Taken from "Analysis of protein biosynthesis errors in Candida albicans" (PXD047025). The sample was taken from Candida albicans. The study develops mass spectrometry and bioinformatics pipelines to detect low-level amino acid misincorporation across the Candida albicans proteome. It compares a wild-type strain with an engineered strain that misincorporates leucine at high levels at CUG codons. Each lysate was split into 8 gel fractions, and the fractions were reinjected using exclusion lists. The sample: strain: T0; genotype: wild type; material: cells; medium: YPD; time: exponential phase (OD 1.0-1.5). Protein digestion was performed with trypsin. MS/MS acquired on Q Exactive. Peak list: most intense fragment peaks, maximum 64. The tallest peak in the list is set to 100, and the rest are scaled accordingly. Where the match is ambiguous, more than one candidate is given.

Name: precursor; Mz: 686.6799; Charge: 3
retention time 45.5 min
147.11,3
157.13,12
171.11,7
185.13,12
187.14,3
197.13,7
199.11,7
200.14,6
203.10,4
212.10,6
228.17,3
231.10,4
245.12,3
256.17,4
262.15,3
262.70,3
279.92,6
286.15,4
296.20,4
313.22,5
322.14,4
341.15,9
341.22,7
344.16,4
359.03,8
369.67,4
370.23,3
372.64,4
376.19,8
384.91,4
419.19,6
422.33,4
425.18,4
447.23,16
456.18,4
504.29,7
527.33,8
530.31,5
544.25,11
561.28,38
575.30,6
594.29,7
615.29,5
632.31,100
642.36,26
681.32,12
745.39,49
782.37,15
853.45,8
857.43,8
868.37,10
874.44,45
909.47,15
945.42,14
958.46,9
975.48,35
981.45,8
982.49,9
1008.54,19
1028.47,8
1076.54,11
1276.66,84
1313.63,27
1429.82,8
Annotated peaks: int(IA-CO) 157.13; int(IA) 185.13; int(TT) 203.10; int(PN) 212.10; b2 228.17; int(ET) 231.10; y2-NH3 245.12; y2 262.15; int(VW) 286.15; int(PNE) 341.15; y3 376.19; y4 447.23; b4 527.33; y5-NH3 544.25; y5 561.28; y11-H2O^2+ 594.29; y6-NH3 615.29; y6 632.31; b5 642.36; y7 745.39; b7 853.45; y8-NH3 857.43; y8 874.44; y9-NH3 958.46; y9 975.48; b8 982.49; y10 1076.54; b11 1313.63
Call: KVWLDPNETTEIANANSR (prob. 99%)
Mods: none | Chemical formula: C88H140N26O31 | Calculated mass: 2057.0178 Da | Matched intensity: 60% | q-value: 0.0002 | Organism: Candida albicans